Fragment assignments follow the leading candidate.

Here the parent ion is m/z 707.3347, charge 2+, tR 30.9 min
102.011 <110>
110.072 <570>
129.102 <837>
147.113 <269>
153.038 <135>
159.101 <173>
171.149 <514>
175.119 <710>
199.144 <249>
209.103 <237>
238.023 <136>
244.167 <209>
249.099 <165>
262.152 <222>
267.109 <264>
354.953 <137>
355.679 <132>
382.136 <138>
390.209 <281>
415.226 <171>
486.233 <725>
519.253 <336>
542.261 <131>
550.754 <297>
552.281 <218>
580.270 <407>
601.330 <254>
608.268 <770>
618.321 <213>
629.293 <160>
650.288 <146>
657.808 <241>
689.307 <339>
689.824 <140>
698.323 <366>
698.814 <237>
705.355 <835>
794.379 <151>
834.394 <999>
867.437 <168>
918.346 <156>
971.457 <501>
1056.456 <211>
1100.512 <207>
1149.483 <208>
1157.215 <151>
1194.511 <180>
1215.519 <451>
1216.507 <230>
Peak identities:
175.119,y1
262.152,y2
390.209,y3
519.253,y4
618.321,y5
705.355,y6
834.394,y7
971.457,y8
486.233,y8++
550.754,y9++
1215.519,y10
608.268,y10++
657.808,y11++
199.144,b2
580.270,b5
171.149,a2
552.281,a5
698.323,p-H2O++
698.814,p-NH3++
249.099,internal EH-H2O
267.109,internal EH
382.136,internal DEH
110.072,immonium H
Proposed peptide: VVDEHESVEQSR, probability 99%
Modified residues: none
Mass error: +1.2 ppm
Explained intensity: 64%
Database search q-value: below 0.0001
From protein: Ubiquitin carboxyl-terminal hydrolase 32 (USP32, Q8NFA0)
Protein's organism: Homo sapiens
Neutral mass: 1412.655 Da
Stretches of unproven order: none

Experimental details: The study's record names Homo sapiens and Mus musculus. Proteins were digested with trypsin. Tandem mass spectra were obtained on Q Exactive.